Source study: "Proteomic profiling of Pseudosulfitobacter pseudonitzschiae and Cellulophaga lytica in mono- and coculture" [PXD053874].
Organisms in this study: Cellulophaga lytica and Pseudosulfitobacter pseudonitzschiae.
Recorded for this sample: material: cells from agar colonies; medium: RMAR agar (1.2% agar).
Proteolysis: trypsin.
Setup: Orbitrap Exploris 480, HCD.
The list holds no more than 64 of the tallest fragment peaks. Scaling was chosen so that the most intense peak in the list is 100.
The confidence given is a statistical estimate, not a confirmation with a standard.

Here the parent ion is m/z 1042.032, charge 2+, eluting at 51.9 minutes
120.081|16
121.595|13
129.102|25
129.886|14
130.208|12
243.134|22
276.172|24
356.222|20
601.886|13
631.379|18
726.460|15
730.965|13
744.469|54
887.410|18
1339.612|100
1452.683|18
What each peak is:
1339.612,y11
1452.683,y12
243.134,b2
356.222,b3
631.379,b5
744.469,b6
129.102,y1-H2O
726.460,b6-H2O
276.172,internal-FK
120.081,imm(F)
Ranking:
  LELFKLPDFINTMMENK | 90%
Calculated mass: 2082.0530 Da | Cleavages seen: 4 of 16 | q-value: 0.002 | Source protein: 3-hydroxyacyl-CoA dehydrogenase NAD-binding protein (Celly_2545, F0RIL8) | Neutral mass: 2082.049 Da | Residues the ladder does not order: L1-E2, F4-K5, P7-K17